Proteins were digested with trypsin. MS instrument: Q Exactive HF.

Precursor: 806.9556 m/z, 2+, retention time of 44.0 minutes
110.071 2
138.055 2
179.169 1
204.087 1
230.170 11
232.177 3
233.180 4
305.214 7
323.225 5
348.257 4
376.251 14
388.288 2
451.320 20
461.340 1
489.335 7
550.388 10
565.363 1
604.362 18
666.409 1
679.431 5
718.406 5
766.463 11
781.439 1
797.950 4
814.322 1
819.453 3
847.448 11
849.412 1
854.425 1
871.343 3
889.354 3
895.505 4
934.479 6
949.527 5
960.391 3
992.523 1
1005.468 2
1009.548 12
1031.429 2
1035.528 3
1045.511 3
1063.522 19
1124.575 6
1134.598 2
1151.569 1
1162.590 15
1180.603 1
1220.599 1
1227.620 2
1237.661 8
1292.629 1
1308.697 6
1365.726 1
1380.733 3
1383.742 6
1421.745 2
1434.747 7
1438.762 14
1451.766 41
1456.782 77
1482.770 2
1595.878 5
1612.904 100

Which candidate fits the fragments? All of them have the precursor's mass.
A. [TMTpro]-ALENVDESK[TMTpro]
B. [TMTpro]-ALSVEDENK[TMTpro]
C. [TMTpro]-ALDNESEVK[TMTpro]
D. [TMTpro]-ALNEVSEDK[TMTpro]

Final answer: C, [TMTpro]-ALDNESEVK[TMTpro].

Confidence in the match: 99%
Labelled peaks: 305.21: whole tag, 348.26: a1, 376.25: b1, 451.32: y1, 461.34: a2, 489.34: b2, 550.39: y2, 604.36: b3, 679.43: y3, 718.41: b4, 766.46: y4, 797.95: precursor-18^2, 819.45: a5, 847.45: b5, 895.51: y5, 934.48: b6, 992.52: y6-17, 1009.55: y6, 1035.53: a7, 1045.51: b7-18, 1063.52: b7, 1124.58: y7, 1134.60: a8, 1162.59: b8, 1237.66: y8, 1612.90: precursor